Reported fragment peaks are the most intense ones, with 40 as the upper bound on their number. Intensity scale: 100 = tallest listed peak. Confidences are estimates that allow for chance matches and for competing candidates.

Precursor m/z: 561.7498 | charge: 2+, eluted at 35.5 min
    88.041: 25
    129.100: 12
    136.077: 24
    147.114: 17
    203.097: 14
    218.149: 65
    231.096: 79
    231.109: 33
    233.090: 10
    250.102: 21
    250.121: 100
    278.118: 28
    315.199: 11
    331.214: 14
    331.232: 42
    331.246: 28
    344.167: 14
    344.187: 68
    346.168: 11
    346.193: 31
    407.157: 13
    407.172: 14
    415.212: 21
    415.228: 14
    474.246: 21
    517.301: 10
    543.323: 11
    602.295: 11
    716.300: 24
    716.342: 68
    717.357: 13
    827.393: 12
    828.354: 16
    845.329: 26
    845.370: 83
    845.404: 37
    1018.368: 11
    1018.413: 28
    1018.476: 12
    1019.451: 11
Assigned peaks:
250.121	a2
845.370	y7
716.342	y6
346.193	y3
278.118	b2
136.077	immonium Y
474.246	y4
828.354	y7-NH3
407.157	b3
717.357	y6 iso1
827.393	y7-H2O
602.295	y5
Peptide call: NYENQQGNR
ID confidence: 99%
Close rivals: none
Elemental formula: C44H67N17O18 | Calculated mass: 1121.4850 Da | Precursor mass error: +0.0 ppm | Share of listed intensity explained: 38% | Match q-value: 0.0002 | Protein: Single-stranded DNA-binding protein (Lreu_0008, A5VHG0) | Precursor neutral mass: 1121.485 Da

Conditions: The study characterizes membrane vesicles shed by Lactobacillus species and compares the protein content of purified vesicles with that of the producing cell pellets. Vesicles and pellets were harvested at 60 h from anaerobic MRS cultures in biological triplicate and analysed by shotgun proteomics. Conditions of this sample: organism: Lactobacillus reuteri; strain: ATCC 23272; material: cell pellet; time: 60 h growth; medium: MRS broth, anaerobic. Protein cleavage by trypsin. Data were collected on TripleTOF 5600.